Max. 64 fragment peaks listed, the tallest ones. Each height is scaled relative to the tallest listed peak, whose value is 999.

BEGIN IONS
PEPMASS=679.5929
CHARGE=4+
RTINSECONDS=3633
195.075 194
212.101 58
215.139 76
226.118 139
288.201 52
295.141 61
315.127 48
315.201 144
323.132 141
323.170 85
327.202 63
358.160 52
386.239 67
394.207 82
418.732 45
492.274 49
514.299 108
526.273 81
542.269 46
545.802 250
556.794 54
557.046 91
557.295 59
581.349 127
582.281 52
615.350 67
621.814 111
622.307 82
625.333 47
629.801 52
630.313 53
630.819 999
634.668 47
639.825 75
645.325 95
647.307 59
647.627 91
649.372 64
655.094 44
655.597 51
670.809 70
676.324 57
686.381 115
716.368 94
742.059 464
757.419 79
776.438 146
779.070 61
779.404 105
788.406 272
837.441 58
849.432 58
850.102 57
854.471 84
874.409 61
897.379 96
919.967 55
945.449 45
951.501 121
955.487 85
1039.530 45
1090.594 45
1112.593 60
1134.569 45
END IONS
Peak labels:
y3 +PAK 315.201
y4 +A 386.239
y9 837.441
y11 +PR 1090.594
y11^2 545.802
y16^2 788.406
y19^2 +PTK 951.501
y19^3 634.668
y22^2 +PPQ 1112.593
y22^3 742.059
y7-18 625.333
y16-18^2 779.404
b4-98 394.207
b7-98 716.368
parent-98^4 655.094
PAG internal 226.118
PQP internal 323.170
PTK internal 327.202
Possible sequences:
1. VS[Phospho]PQPPQPTKPSTAEPRPPAGEAPAK: 0.90
Molecular formula: C116H188N33O40P
Precursor error: -0.1 ppm
Intensity explained: 33%
Backbone bonds with an ion: 7 of 25
Residues the ladder does not order: V1-Q4, P5-Q7, P8-K10, P11-E15, P16-R17, P18-E22, P24-K26

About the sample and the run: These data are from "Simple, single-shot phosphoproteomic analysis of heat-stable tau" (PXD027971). The study covers Macaca mulatta and Rattus norvegicus. Recorded for this sample: material: dorsolateral prefrontal cortex; time: 25.3 years of age; age group: aged; extract: heat-stable fraction, TiO2 phosphopeptide enrichment. The proteins were cleaved with trypsin. The instrument was Q Exactive.